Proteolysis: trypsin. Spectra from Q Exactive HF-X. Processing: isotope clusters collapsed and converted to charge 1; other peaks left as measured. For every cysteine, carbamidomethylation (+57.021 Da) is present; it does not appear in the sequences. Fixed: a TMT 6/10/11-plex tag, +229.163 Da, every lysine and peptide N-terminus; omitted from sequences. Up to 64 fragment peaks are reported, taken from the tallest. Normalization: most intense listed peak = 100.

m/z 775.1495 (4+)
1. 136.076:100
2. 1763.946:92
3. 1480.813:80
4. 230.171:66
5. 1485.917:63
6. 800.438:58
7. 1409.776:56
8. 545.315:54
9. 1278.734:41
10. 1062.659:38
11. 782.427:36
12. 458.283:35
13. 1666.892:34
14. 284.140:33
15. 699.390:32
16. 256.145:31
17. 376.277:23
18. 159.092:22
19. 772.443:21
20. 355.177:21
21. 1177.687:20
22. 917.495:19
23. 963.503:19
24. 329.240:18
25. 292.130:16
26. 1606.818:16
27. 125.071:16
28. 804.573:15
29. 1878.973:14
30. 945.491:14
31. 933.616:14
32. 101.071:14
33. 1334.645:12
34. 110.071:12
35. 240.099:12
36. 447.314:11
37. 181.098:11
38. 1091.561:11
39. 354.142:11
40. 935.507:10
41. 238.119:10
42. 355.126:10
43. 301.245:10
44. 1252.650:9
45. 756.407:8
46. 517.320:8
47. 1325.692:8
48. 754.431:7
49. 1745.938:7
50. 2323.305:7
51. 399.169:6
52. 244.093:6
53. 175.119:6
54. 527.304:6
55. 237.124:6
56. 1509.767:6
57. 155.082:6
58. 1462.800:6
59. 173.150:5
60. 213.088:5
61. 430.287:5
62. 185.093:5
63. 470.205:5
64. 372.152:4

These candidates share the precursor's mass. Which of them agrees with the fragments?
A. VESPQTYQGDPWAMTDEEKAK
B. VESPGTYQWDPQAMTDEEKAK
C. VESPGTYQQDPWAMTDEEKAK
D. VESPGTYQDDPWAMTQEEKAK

VESPGTYQQDPWAMTDEEKAK, candidate C.

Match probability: 99%
Explained peaks:
101.071  Q immonium
136.076  Y immonium
155.082  PG internal
159.092  W immonium
185.093  SP internal
213.088  DP internal
230.171  intact tag
244.093  QD internal
256.145  PW-CO internal
284.140  PW internal
292.130  YQ internal
301.245  a1
329.240  b1
355.177  PWA internal
372.152  QQD internal
376.277  y1
399.169  DPW internal
430.287  a2
447.314  y2
458.283  b2
470.205  DPWA internal
517.320  a3
527.304  b3-H2O
545.315  b3
699.390  b5
772.443  a6
782.427  b6-H2O
800.438  b6
804.573  y3
933.616  y4
935.507  a7
945.491  b7-H2O
963.503  b7
1062.659  y5
1091.561  b8
1177.687  y6
1278.734  y7
1334.645  b10
1409.776  y8
1462.800  y9-H2O
1480.813  y9
1666.892  y10
1745.938  y11-H2O
1763.946  y11
1878.973  y12